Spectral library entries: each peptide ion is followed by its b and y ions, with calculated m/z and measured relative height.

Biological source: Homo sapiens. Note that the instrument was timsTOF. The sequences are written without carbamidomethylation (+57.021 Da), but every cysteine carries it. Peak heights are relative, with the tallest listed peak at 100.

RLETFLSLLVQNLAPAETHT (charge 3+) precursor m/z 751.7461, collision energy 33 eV
328.156 99 y6^2
358.172 69 y3
424.237 80 b7^2
480.779 76 b8^2
487.215 43 y4
537.321 35 b9^2
541.267 86 y10^2
558.252 35 y5
586.856 40 b10^2
590.801 89 y11^2
647.344 21 y12^2
655.305 84 y6
707.906 47 b12^2
726.342 100 y7
760.435 25 b6
764.448 48 b13^2
803.944 37 y15^2
839.426 29 y8
847.467 40 b7
848.493 27 b15^2
953.469 47 y9
960.551 27 b8
1073.635 37 b9
1081.527 29 y10
1172.704 24 b10
1180.596 40 y11
1293.680 19 y12
1414.805 30 b12

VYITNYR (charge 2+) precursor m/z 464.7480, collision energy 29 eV
263.139 21 b2
338.182 11 y2
452.225 21 y3
553.273 64 y4
666.357 100 y5
754.377 20 b6
829.420 28 y6

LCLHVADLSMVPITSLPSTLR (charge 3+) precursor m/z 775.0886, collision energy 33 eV
274.122 25 b2
405.202 24 b7^2
437.753 23 y8^2
494.295 12 y9^2
505.260 30 b9^2
524.265 18 b4
542.822 100 y10^2
570.781 27 b10^2
573.336 50 y5
592.356 30 y11^2
620.315 24 b11^2
623.333 12 b5
668.841 18 b12^2
686.420 22 y6
694.370 19 b6
725.383 19 b13^2
773.452 37 y7
775.907 21 b14^2
809.397 25 b7
819.423 15 b15^2
874.499 23 y8
922.482 26 b8
924.492 11 b17^2
987.583 13 y9
1009.514 9 b9
1084.636 35 y10
1140.554 11 b10
1183.704 6 y11
1239.622 35 b11

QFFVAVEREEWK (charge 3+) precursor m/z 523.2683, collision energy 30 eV
276.134 37 b2
333.192 38 y2
374.193 60 y5^2
423.203 24 b3
438.714 67 y6^2
462.235 26 y3
488.248 40 y7^2
522.271 17 b4
523.767 65 y8^2
573.301 100 y9^2
591.277 41 y4
646.835 26 y10^2
720.370 32 y11^2
747.378 18 y5
876.421 21 y6
975.489 28 y7
1046.526 44 y8
1145.595 15 y9

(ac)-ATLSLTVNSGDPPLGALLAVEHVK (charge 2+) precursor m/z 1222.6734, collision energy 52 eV
328.187 52 b3
415.219 100 b4
611.351 34 y5
629.350 66 b6
682.388 36 y6
728.419 56 b7
842.462 37 b8
929.494 59 b9
1101.542 29 b11
1343.805 23 y13

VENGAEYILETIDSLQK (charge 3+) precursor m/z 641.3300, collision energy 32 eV
400.183 58 b4
471.220 35 b5
475.287 48 y4
590.314 43 y5
600.262 56 b6
703.398 75 y6
726.385 85 y12^2
763.326 100 b7
804.446 86 y7
876.410 51 b8
933.489 65 y8
989.494 63 b9
1046.573 30 y9
1322.720 34 y11

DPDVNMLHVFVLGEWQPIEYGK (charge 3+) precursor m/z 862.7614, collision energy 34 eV
204.134 54 y2
328.114 60 b3
353.692 49 y6^2
367.198 28 y3
417.721 56 y7^2
427.182 20 b4
496.240 33 y4
510.761 51 y8^2
511.242 40 b9^2
541.225 33 b5
584.776 48 b10^2
603.793 12 y10^2
609.324 34 y5
634.311 38 b11^2
660.335 34 y11^2
672.266 34 b6
690.853 34 b12^2
706.377 35 y6
719.363 13 b13^2
783.404 15 y13^2
783.885 100 b14^2
785.350 18 b7
834.436 33 y7
876.924 38 b15^2
901.467 34 y15^2
922.409 11 b8
940.954 32 b16^2
958.009 21 y16^2
989.480 44 b17^2
1020.515 53 y8
1021.477 11 b9
1023.529 38 y17^2
1080.551 26 y18^2
1110.543 20 b19^2
1130.085 19 y19^2
1149.557 30 y9
1168.546 13 b10
1192.075 22 b20^2
1206.579 47 y10
1220.586 35 b21^2
1267.614 17 b11
1319.663 11 y11
1380.698 16 b12
1437.719 13 b13
1566.762 12 b14

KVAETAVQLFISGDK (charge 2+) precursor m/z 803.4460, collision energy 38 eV
406.193 54 y4
428.250 18 b4
519.277 47 y5
529.298 91 b5
600.335 34 b6
666.346 72 y6
699.404 45 b7
779.430 33 y7
827.462 23 b8
907.488 26 y8
940.546 100 b9
1006.557 50 y9
1077.594 31 y10
1087.615 21 b10
1178.642 41 y11
1200.699 29 b11
1307.684 54 y12
1344.752 34 b13
1378.721 38 y13
1477.790 21 y14